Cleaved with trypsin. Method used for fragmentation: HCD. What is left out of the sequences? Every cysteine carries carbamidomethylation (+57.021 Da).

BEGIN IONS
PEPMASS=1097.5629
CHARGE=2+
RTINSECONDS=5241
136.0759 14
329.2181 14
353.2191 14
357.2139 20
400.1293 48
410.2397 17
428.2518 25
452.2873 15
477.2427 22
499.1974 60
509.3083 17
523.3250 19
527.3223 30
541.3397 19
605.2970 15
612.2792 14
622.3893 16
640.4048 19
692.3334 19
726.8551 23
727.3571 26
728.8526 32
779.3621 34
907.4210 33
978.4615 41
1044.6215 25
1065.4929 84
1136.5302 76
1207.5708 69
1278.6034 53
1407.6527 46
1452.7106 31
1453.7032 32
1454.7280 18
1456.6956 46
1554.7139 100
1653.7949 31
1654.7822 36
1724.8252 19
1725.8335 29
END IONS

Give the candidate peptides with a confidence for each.
IGSVLAVFEAAASAQSSGASQSR
Probability correct: 0.99

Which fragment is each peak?
477.2427 y4, 605.2970 y6 +GA, 692.3334 y7 +S, 779.3621 y8 +S, 907.4210 y9 +Q, 978.4615 y10 +A, 1065.4929 y11 +S, 1136.5302 y12 +A, 1207.5708 y13 +A, 1278.6034 y14 +A, 1407.6527 y15 +E, 1554.7139 y16 +F, 1653.7949 y17 +V, 1724.8252 y18 +A, 357.2139 b4, 541.3397 b6 +LA, 640.4048 b7 +V, 452.2873 b5-H2O, 523.3250 b6-H2O, 622.3893 b7-H2O, 329.2181 a4, 1725.8335 y18 13C

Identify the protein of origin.
RNA polymerase II subunit A C-terminal domain phosphatase (CTDP1, Q9Y5B0), residues 45 to 67.

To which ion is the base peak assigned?
The peak at m/z 1554.7139 comes from y16, that is, the last 16 residues (FEAAASAQSSGASQSR), charge 1+.